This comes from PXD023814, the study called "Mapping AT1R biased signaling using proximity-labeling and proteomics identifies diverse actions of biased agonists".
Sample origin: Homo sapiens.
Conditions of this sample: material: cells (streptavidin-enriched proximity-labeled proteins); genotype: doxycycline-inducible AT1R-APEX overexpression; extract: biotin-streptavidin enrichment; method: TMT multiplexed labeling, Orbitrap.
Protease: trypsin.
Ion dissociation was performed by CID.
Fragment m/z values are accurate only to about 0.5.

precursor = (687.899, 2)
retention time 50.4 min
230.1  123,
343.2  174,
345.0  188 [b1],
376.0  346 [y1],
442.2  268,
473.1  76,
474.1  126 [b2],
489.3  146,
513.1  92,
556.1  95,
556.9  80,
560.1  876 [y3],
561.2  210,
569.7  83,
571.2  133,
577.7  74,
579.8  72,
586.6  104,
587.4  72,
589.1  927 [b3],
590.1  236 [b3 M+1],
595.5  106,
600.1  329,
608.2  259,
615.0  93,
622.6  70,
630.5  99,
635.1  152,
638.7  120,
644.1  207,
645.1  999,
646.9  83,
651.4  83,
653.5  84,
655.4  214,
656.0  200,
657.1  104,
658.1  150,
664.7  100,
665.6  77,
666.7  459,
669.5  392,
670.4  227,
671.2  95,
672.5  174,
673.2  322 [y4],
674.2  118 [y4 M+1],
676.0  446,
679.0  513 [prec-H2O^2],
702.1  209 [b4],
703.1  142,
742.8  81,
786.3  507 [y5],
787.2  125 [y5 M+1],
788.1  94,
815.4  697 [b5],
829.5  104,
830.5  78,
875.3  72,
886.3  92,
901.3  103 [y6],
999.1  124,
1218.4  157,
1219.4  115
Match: [TMT6plex]-DEDLLPSK[TMT6plex]
Estimated confidence: 95%
Close rivals: nothing close
Mods: a TMT 6/10/11-plex tag on the N-terminus and a TMT 6/10/11-plex tag on K8; Chemical formula: C55[13C]8H105N11[15N]2O20; Theoretical neutral mass: 1373.7808 Da; Share of listed intensity explained: 39%; Bonds covered: 6 of 7; Species: Homo sapiens